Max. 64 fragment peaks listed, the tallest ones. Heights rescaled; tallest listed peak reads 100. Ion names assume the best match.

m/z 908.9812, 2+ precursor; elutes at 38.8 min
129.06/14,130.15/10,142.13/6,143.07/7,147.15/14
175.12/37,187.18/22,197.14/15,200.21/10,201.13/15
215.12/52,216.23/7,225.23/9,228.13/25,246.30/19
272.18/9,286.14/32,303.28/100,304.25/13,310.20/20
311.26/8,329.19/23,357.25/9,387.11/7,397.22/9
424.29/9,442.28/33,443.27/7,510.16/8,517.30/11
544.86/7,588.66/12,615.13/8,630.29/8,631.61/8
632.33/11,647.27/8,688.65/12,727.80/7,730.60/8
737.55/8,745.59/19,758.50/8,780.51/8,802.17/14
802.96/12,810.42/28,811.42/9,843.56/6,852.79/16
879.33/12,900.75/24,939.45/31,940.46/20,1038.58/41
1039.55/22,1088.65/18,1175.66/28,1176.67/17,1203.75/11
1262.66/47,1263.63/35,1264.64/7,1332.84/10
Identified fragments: {"y2": 303.28, "b2": 215.12, "y10": 1262.66, "y8": 1038.58, "y1": 175.12, "y10 M+1": 1263.63, "b4": 442.28, "y7": 939.45, "y9": 1175.66, "y6": 810.42, "a2": 187.18, "y8 M+1": 1039.55, "b3-H2O": 310.20, "y7 M+1": 940.46, "y12^2+": 745.59, "y9 M+1": 1176.67, "b2-H2O": 197.14, "y13^2+": 802.17, "y11^2+": 688.65, "y6 M+1": 811.42, "b4-H2O": 424.29, "y5": 647.27, "y5-NH3": 630.29, "b4 M+1": 443.27, "y14-H2O^2+": 843.56}
Possible sequences:
1. ITINISHVEYQTDKR, probability 0.99
PTMs: none | Formula: C79H129N23O26 | Precursor error: -0.0 ppm | Bond coverage: 11 of 14 | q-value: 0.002 | Protein match: Elongation factor Tu (tuf, A0QS98) | Location: 63-77 | Organism: Mycolicibacterium smegmatis | Neutral mass: 1815.948 Da | Termini: one end was not made by the enzyme | Residues whose order the peaks leave open: I1-T2, Q11-D13

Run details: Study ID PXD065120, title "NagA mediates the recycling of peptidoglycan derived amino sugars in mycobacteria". Sample from Mycolicibacterium smegmatis. Experimental condition: material: whole cells; medium: Middlebrook 7H9; time: mid-exponential phase (OD600 0.8); genotype: wild type. Proteins were cut into peptides with trypsin. Acquired on Orbitrap Fusion. Fragments were measured at unit resolution, so match them within 0.5 m/z.